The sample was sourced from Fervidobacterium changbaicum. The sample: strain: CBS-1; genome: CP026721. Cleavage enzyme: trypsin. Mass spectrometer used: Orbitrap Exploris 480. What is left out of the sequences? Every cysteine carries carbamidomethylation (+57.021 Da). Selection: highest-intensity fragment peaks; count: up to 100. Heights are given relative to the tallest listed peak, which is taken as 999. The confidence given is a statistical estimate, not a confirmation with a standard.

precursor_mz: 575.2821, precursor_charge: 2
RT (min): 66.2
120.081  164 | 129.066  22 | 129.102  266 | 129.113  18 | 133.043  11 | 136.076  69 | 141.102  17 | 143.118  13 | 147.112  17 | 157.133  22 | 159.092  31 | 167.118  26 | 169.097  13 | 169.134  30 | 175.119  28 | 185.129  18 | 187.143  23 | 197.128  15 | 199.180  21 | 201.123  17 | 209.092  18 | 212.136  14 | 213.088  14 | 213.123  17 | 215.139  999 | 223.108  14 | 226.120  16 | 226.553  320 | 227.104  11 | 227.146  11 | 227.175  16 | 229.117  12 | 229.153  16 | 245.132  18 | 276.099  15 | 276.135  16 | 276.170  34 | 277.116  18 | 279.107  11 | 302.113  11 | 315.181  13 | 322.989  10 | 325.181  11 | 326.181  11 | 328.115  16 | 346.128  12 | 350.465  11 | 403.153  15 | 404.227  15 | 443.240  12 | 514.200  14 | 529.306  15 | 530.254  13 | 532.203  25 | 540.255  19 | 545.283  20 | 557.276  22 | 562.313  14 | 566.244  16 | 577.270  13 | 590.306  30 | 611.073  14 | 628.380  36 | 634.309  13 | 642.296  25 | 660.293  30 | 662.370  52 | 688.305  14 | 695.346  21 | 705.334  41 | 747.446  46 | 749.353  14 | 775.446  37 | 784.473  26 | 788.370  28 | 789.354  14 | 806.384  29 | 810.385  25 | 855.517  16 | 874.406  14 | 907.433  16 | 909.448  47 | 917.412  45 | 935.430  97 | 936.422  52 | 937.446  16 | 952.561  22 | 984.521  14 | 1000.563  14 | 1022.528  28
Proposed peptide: AGFKWDTEPV - 99%
Modified residues: none
Elemental formula: C54H76N12O16
Error: -0.5 ppm
Intensity explained: 47%
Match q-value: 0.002
Source protein: ABC transporter substrate-binding protein (CBS1_04840, A0ABX5QRL8)
Location: 402-411
Organism: Fervidobacterium changbaicum
Precursor neutral mass: 1148.550 Da
Peptide ends: one end was not made by the enzyme
Order not fixed by the main ion series: A1-G2, P9-V10
Matched peaks:
m/z 215.139: y2
m/z 129.066: b2
m/z 276.135: b3
m/z 404.227: b4
m/z 590.306: b5
m/z 705.334: b6
m/z 806.384: b7
m/z 935.430: b8
m/z 197.128: y2-H2O
m/z 688.305: b6-NH3
m/z 788.370: b7-H2O
m/z 789.354: b7-NH3
m/z 917.412: b8-H2O
m/z 562.313: a5
m/z 907.433: a8
m/z 209.092: EP-H2O internal
m/z 227.104: EP internal
m/z 276.170: FK internal
m/z 302.113: WD internal
m/z 315.181: KW internal
m/z 532.203: WDTE internal
m/z 120.081: Imm-F
m/z 159.092: Imm-W